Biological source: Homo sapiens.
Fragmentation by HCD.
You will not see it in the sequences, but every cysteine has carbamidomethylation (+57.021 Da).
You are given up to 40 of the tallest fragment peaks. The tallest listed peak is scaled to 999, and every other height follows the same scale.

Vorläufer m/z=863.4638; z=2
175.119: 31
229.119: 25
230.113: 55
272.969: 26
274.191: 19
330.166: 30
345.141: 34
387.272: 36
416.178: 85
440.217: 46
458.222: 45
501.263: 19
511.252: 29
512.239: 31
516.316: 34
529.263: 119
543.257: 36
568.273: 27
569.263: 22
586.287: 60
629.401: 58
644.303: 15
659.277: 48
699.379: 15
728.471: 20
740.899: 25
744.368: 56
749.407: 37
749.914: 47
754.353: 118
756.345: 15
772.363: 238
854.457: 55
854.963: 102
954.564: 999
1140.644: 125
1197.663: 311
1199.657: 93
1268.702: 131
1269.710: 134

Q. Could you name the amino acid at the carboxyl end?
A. It is arginine (R).

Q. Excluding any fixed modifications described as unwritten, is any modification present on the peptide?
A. The answer is no.

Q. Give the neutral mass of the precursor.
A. The expression (m/z − 1.00728) × 2 evaluates to 1724.913 Da.

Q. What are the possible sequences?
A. IDTQAGWPEVLELVR - near certain

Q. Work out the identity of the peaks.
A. 175.119 (y1) | 274.191 (y2) | 387.272 (y3) | 516.316 (y4) | 629.401 (y5) | 728.471 (y6) | 954.564 (y8) | 1140.644 (y9) | 1197.663 (y10) | 1268.702 (y11) | 749.407 (y13^2+) | 229.119 (b2) | 330.166 (b3) | 458.222 (b4) | 529.263 (b5) | 586.287 (b6) | 772.363 (b7) | 740.899 (y13-NH3^2+) | 440.217 (b4-H2O) | 511.252 (b5-H2O) | 512.239 (b5-NH3) | 568.273 (b6-H2O) | 569.263 (b6-NH3) | 754.353 (b7-H2O) | 744.368 (a7) | 854.457 (prec-H2O^2+) | 230.113 (int TQ) | 345.141 (int DTQ) | 416.178 (int DTQA) | 749.914 (y13^2+ iso1) | 854.963 (prec-H2O^2+ iso1) | 1269.710 (y11 iso1)

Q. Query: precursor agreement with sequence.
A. Expected m/z 863.4621; deviation +1.9 ppm.